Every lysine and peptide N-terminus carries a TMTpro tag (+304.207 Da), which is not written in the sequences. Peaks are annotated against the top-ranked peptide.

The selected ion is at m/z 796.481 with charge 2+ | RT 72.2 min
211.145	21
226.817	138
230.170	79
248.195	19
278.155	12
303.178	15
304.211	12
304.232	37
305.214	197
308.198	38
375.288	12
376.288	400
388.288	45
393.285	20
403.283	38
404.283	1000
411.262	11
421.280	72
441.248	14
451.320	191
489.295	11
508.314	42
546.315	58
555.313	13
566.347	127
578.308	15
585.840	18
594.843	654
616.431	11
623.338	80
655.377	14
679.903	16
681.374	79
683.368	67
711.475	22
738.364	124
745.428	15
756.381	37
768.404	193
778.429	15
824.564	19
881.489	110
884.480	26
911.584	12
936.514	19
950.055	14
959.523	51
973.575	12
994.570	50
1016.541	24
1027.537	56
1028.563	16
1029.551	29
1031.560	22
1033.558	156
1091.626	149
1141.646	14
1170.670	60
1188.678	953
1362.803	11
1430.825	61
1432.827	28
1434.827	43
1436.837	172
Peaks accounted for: 211.15: internal PL, 305.21: whole tag, 308.20: internal PPL, 376.29: a1, 404.28: b1, 411.26: internal PLLS, 421.28: internal PPLL, 441.25: y5^2, 451.32: y1, 508.31: internal PPLLS, 546.32: y7^2, 566.35: y2, 585.84: y8-H2O^2, 594.84: y8^2, 623.34: internal PPLLSD, 681.37: y3, 711.48: b4, 768.40: y4, 824.56: b5, 881.49: y5, 911.58: b6, 994.57: y6, 1091.63: y7, 1141.65: b8, 1170.67: y8-H2O, 1188.68: y8
Top hit: VPPLLSDDK - 99%
Explained intensity: 75%
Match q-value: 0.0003
Neutral mass: 1590.947 Da

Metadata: Protein cleavage by trypsin. Spectra from Orbitrap Fusion Lumos.